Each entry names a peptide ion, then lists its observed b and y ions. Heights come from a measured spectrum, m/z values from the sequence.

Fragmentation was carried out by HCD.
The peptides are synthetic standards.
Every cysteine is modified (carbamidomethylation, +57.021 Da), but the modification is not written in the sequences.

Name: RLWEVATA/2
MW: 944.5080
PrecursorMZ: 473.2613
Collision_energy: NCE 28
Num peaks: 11
191.103 44 y2
262.140 5 y3
293.161 4 b4 2+
342.695 6 b5 2+
378.214 4 b6 2+
428.737 9 b7 2+
456.272 4 b3
585.314 43 b4
684.383 64 b5
755.420 100 b6
856.468 12 b7

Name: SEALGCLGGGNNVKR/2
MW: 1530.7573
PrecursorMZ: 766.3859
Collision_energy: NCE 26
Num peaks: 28
175.119 20 y1
217.082 21 b2
288.119 69 b3
303.214 11 y2
401.203 15 b4
402.282 3 y3
457.762 1 y9 2+
458.225 7 b5
516.325 3 y4
537.777 11 y10 2+
566.288 35 y11 2+
618.255 13 b6
622.830 52 y12 2+
630.368 3 y5
658.349 75 y13 2+
687.390 8 y6
722.870 4 y14 2+
731.339 11 b7
744.411 24 y7
788.361 5 b8
801.433 100 y8
914.517 42 y9
1074.547 23 y10
1131.569 69 y11
1229.558 4 b13
1244.653 8 y12
1315.690 5 y13
1357.653 4 b14

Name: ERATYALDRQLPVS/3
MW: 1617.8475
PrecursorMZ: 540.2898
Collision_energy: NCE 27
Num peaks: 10
106.050 12 y1
302.171 9 y3
346.672 1 b6 2+
538.778 2 b9 2+
602.807 30 b10 2+
621.299 1 b5
659.349 100 b11 2+
692.336 2 b6
707.875 1 b12 2+
757.410 39 b13 2+

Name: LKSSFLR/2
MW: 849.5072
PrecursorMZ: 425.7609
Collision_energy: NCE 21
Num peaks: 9
175.119 2 y1
242.186 23 b2
329.218 2 b3
369.219 23 y6 2+
416.250 4 b4
435.271 1 y3
522.303 6 y4
609.336 100 y5
737.430 5 y6

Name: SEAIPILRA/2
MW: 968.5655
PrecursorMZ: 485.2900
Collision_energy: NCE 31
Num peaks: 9
217.082 43 b2
285.192 7 y5 2+
288.119 54 b3
359.240 2 y3
401.203 1 b4
472.324 2 y4
569.377 100 y5
682.461 8 y6
753.498 21 y7

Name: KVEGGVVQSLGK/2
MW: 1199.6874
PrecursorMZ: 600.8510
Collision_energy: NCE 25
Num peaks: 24
147.113 12 y1
204.134 42 y2
228.171 34 b2
317.218 10 y3
357.213 24 b3
399.229 1 b8 2+
404.250 21 y4
414.235 4 b4
442.745 4 b9 2+
471.256 3 b5
532.309 15 y5
536.803 4 y11 2+
570.325 12 b6
631.377 21 y6
669.393 12 b7
730.446 4 y7
787.467 9 y8
797.452 9 b8
844.489 42 y9
884.484 7 b9
973.531 100 y10
997.568 16 b10
1054.589 7 b11
1072.600 55 y11

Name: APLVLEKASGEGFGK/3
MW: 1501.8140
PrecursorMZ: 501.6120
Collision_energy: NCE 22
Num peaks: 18
169.097 22 b2
282.181 14 b3
376.239 2 b7 2+
381.250 10 b4
408.224 3 y4
411.758 3 b8 2+
440.730 5 y9 2+
455.274 2 b9 2+
494.334 3 b5
505.251 12 y10 2+
561.793 62 y11 2+
594.288 5 y6
611.327 69 y12 2+
623.376 2 b6
667.869 100 y13 2+
681.320 9 y7
716.396 24 y14 2+
752.357 7 y8

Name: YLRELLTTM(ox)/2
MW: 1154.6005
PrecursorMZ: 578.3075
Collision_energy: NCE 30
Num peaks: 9
166.053 100 y1
267.101 83 y2
368.149 22 y3
433.256 6 b3
445.261 6 b7 2+
675.382 20 b5
788.466 74 b6
889.514 48 b7
990.562 23 b8

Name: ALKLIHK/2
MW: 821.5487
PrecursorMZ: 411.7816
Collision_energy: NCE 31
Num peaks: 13
147.113 74 y1
185.128 32 b2
284.172 84 y2
313.223 5 b3
319.721 33 y5 2+
376.263 27 y6 2+
397.256 31 y3
426.307 29 b4
510.340 74 y4
539.392 14 b5
638.435 100 y5
676.450 21 b6
751.519 11 y6

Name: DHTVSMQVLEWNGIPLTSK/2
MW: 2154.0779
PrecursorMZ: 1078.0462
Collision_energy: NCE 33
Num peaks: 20
147.113 3 y1
234.145 7 y2
253.093 34 b2
335.193 17 y3
354.141 23 b3
453.209 7 b4
540.241 9 b5
545.329 100 y5
658.413 2 y6
671.282 2 b6
715.435 8 y7
799.340 12 b7
829.478 6 y8
898.409 14 b8
1011.493 10 b9
1015.557 6 y9
1140.535 9 b10
1144.600 2 y10
1257.684 7 y11
1497.679 2 b13

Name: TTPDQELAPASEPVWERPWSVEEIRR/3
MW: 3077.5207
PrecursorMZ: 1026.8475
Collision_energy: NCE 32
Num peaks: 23
175.119 50 y1
203.103 7 b2
444.304 5 y3
573.347 3 y4
586.315 4 y9 2+
664.365 8 y10 2+
672.284 3 b6
728.886 1 y11 2+
821.926 2 y12 2+
856.405 2 b8
919.987 21 y14 2+
953.457 2 b9
954.460 3 b17 2+
984.508 3 y15 2+
1063.542 4 y17 2+
1112.069 100 y18 2+
1147.587 37 y19 2+
1171.622 3 y9
1204.130 20 y20 2+
1268.651 10 y21 2+
1332.680 5 y22 2+
1390.194 3 y23 2+
1438.720 7 y24 2+